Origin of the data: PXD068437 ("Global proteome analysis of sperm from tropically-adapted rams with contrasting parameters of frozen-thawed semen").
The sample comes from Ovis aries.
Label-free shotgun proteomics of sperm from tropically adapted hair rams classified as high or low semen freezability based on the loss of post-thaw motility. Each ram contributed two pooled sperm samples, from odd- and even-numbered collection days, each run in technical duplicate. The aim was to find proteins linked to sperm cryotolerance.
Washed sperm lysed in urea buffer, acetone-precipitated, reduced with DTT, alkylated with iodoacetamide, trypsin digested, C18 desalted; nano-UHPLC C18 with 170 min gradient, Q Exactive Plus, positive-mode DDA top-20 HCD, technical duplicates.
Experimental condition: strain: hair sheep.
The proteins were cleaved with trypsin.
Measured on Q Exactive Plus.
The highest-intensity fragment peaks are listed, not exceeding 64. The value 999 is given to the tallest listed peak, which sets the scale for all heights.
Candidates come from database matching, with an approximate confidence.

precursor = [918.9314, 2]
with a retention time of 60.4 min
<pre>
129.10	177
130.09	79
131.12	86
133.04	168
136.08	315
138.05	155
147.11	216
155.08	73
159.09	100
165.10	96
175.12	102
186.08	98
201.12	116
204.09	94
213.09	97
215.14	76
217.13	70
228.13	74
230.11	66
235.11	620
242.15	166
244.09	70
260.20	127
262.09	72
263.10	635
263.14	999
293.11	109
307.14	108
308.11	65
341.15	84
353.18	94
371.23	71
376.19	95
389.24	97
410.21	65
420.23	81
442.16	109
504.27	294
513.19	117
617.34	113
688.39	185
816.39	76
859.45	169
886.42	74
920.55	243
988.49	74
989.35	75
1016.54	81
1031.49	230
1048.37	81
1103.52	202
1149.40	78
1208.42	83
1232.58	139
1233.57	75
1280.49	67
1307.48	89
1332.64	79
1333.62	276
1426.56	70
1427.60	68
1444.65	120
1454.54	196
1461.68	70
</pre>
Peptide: DFLQTEN[+0.9840]EGNAIDELK, probability 99%
Mods: deamidation on N7 | Theoretical neutral mass: 1835.8425 Da | Precursor error: +3.1 ppm | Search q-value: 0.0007 | Source protein: Uncharacterized protein (JEQ12_011130, A0A6P3EQJ2) | Protein positions: 49-64 | Organism: Ovis aries | Precursor neutral mass: 1835.848 Da
Annotation:
- 147.11: y1
- 260.20: y2
- 389.24: y3
- 504.27: y4
- 688.39: y6
- 859.45: y8
- 988.49: y9
- 1103.52: y10
- 1232.58: y11
- 1461.68: y13
- 263.10: b2
- 376.19: b3
- 129.10: y1-H2O
- 130.09: y1-NH3
- 371.23: y3-H2O
- 1444.65: y13-NH3
- 235.11: a2